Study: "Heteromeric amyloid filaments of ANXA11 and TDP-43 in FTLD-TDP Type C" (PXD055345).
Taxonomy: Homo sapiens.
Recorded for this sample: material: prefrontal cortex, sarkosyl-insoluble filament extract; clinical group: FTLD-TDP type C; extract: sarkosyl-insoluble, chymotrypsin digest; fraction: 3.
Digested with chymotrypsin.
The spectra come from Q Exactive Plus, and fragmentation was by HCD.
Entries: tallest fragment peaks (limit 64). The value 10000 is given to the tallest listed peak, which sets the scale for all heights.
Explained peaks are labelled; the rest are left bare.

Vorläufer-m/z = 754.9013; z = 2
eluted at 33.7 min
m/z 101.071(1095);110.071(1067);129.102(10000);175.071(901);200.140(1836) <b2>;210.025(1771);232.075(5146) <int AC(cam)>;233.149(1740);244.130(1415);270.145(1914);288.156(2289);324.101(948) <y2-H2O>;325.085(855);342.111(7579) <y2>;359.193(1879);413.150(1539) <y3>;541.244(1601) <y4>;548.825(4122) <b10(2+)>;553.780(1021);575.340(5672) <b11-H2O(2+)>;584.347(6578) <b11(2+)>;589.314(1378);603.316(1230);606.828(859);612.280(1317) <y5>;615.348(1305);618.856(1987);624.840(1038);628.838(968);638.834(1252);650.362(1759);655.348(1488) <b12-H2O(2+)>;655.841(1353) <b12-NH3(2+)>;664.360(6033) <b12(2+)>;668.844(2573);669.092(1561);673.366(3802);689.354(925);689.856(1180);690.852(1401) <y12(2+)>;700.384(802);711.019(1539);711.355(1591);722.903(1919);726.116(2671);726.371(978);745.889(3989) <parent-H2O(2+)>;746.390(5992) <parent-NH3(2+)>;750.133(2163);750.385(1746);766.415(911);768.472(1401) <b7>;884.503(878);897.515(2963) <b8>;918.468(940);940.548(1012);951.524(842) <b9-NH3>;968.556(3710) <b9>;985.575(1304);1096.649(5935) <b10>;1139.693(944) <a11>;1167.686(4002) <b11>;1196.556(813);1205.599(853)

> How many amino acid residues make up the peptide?
13 residues long.

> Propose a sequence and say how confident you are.
KALGRLEEAKAC(cam)Y
Match confidence: 0.99

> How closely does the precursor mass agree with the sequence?
Taking 754.8981 as the calculated m/z, the error equals +4.2 ppm.